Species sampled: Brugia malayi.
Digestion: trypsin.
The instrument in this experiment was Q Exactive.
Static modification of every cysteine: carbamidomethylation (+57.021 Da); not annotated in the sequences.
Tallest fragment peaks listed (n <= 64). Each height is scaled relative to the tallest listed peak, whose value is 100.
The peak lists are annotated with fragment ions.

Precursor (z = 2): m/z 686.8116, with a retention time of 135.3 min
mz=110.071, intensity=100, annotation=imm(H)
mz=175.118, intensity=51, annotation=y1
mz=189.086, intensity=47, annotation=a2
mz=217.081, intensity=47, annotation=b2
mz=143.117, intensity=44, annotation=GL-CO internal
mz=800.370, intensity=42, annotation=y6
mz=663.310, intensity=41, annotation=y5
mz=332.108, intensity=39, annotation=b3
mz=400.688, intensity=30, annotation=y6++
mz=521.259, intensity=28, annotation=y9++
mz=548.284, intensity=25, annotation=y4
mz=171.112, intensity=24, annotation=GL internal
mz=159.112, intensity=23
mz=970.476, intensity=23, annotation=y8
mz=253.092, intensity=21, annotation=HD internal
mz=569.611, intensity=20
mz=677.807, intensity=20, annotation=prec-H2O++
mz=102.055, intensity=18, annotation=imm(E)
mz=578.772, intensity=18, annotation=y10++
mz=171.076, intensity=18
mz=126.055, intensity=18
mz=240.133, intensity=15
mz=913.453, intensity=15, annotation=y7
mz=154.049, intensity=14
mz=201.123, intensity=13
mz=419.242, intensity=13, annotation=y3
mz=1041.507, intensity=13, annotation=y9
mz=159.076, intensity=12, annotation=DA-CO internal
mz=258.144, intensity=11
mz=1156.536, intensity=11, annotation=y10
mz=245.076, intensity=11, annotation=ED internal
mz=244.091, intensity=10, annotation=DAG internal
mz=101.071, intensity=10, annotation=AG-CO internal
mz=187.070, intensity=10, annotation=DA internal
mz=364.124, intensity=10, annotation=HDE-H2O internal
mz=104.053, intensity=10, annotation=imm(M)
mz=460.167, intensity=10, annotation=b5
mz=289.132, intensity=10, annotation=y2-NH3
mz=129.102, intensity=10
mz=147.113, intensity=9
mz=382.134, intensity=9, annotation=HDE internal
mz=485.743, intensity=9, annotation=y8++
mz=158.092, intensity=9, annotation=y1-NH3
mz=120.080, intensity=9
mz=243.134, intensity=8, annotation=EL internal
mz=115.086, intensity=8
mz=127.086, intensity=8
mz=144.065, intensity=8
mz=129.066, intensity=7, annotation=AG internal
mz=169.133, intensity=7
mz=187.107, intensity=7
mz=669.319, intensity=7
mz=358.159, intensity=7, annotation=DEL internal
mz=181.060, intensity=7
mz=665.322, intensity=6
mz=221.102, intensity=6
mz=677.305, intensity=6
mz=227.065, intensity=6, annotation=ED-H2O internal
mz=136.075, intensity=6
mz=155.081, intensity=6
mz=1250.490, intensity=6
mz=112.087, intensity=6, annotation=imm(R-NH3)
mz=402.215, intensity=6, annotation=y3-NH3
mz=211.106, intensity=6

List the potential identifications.
SEDAGLHDELMR (0.99)

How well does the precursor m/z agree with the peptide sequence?
Theoretical m/z = 686.8117, thus error = -0.2 ppm.

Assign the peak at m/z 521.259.
m/z 521.259: y9++, the last 9 residues (AGLHDELMR), charge 2+.

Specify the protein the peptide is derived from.
Major antigen, putative (Bma-lfi-1.1, A0A4E9FCT2), residues 321 to 332 (other genes whose proteins hold it: 1).